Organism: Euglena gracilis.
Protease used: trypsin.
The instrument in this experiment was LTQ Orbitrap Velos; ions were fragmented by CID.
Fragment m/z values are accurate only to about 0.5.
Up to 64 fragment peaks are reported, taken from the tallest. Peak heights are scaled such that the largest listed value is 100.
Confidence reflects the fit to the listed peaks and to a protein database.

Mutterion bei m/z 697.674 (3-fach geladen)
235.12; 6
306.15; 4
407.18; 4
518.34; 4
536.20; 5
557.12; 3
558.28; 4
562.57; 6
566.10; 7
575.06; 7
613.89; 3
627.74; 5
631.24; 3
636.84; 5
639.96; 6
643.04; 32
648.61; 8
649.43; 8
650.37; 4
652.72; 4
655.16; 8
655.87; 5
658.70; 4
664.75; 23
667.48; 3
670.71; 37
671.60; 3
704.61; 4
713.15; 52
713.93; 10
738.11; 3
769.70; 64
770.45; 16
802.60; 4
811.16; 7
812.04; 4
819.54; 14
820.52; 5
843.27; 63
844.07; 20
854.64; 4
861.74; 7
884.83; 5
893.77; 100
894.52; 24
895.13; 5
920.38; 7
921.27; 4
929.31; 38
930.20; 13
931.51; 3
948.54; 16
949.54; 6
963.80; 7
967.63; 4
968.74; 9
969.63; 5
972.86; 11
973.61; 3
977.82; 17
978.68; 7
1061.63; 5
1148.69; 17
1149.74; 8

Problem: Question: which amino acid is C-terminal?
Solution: Arginine, symbol R.

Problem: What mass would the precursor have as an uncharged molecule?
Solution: Computed: 2090.000 Da. Method: (m/z − 1.00728) × 3.

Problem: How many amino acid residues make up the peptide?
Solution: 18 residues long.

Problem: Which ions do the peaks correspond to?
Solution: b2 (235.12), b3 (306.15), b4 (407.18), b5-H2O (536.20), b6-H2O (649.43), b6-H2O iso1 (650.37), b6 (667.48), y12²⁺ (713.15), y13²⁺ (769.70), y14²⁺ (843.27), y15²⁺ (893.77), b16²⁺ (895.13), y16²⁺ (929.31), y7 (967.63), y17²⁺ (972.86)

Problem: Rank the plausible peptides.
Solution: {"M[Oxidation]SATFIGNNTAIQEM[Oxidation]FKR": "confident"}

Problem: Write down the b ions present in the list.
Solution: b2, b3, b4, b6 and b16.

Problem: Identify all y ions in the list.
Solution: y7, y12, y13, y14, y15, y16 and y17.

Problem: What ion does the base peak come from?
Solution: Peak at m/z 893.77, assigned y15²⁺: the last 15 residues (TFIGNNTAIQEMFKR), charge 2+.